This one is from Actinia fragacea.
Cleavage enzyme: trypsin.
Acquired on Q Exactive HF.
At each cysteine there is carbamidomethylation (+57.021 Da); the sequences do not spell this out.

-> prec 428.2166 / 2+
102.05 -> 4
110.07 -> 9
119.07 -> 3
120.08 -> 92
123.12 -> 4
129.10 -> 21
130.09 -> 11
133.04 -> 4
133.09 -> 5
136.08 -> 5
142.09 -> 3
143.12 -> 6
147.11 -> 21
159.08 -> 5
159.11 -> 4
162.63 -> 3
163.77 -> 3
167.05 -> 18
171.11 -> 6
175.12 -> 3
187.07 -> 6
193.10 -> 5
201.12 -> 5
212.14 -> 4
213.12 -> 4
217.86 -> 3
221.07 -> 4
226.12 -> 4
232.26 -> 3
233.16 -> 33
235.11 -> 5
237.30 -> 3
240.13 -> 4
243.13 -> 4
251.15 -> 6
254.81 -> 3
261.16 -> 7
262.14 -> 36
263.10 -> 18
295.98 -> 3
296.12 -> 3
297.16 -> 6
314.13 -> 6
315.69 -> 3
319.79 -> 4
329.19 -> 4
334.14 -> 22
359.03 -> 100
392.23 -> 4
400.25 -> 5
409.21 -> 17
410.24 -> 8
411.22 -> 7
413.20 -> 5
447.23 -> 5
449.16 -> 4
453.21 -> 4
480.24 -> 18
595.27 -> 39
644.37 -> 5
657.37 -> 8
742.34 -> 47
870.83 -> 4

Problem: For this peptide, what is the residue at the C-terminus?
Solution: K, that is, lysine.

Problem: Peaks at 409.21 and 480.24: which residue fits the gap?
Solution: It works out to 71.03, which fits alanine (A) (residue mass 71.04).

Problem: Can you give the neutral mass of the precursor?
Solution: The neutral mass is 854.419 Da, from (m/z − 1.00728) × 2.

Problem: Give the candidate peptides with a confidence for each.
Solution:
#1 IFDAFDK | very high

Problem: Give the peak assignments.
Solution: immonium F 120.08; y1-H2O 129.10; y1-NH3 130.09; y1 147.11; internal-DA-CO 159.08; internal-DA 187.07; a2 233.16; internal-FD-CO 235.11; b2 261.16; y2 262.14; internal-FD 263.10; internal-FDA 334.14; y3 409.21; internal-DAFD 449.16; y4 480.24; y5 595.27; y6 742.34

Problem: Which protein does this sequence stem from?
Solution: Calcyphosin-like protein isoform X1 (LOC116299161, A0A6P8I8T6, Actinia tenebrosa), residues 85 to 91.

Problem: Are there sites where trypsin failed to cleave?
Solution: None.

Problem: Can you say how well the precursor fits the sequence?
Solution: The calculated m/z is 428.2160, so the error is +1.4 ppm.